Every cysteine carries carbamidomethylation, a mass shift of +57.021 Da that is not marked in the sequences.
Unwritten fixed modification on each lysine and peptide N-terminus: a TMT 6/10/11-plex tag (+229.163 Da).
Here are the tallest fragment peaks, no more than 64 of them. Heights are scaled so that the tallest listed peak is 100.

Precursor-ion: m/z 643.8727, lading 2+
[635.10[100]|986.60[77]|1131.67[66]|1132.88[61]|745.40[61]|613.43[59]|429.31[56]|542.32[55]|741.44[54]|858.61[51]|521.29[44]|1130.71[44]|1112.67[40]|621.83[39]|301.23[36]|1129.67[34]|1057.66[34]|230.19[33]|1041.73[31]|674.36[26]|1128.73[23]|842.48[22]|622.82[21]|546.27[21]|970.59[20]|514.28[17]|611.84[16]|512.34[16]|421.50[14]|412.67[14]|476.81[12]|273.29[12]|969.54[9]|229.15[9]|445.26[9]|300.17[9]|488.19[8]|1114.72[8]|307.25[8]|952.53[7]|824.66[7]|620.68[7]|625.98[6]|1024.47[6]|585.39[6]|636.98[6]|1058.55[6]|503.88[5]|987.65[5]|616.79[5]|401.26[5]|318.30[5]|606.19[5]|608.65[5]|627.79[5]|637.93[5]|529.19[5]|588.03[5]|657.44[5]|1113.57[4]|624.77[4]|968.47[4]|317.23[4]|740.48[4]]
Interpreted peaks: y3 +AAR = 317.23, y4 +Q = 445.26, y5 +T = 546.27, y6 +Q = 674.36, y7 +A = 745.40, y8 +L = 858.61, y9 +Q = 986.60, b1 +A = 301.23, b2 +Q = 429.31, b3 +L = 542.32, b4 +A = 613.43, b5 +Q = 741.44, b6 +T = 842.48, b7 +Q = 970.59, b8 +A = 1041.73, b9 +A = 1112.67, y2-NH3 = 229.15, y3-NH3 = 300.17, y6-NH3 = 657.44, y9-H2O = 968.47, y9-NH3 = 969.54, b6-H2O = 824.66, b7-H2O = 952.53, a1 = 273.29, a2 = 401.26, a3 = 514.28, a4 = 585.39, precursor-H2O²⁺ = 635.10, y9 M+1 = 987.65, b9 M+1 = 1113.57
Top hit: AQLAQTQAAR (confident, 99%)
Monoisotopic mass: 1285.7305 Da | Mass error: +0.2 ppm | Cleavages seen: 9 of 9 | Source protein: Uncharacterized protein (PAPYR_7806, A0ABQ8UC66) | Location: 277-286 | Observed mass: 1285.731 Da

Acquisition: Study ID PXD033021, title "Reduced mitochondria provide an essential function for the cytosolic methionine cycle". Sample organism: Paratrimastix pyriformis. Sample conditions: material: cells; tmt channels: differential centrifugation subcellular fractions (LOPIT). Protein cleavage by trypsin. Recorded with CID fragmentation (instrument: Orbitrap Fusion). Low-resolution MS/MS; allow 0.5 m/z on fragment masses.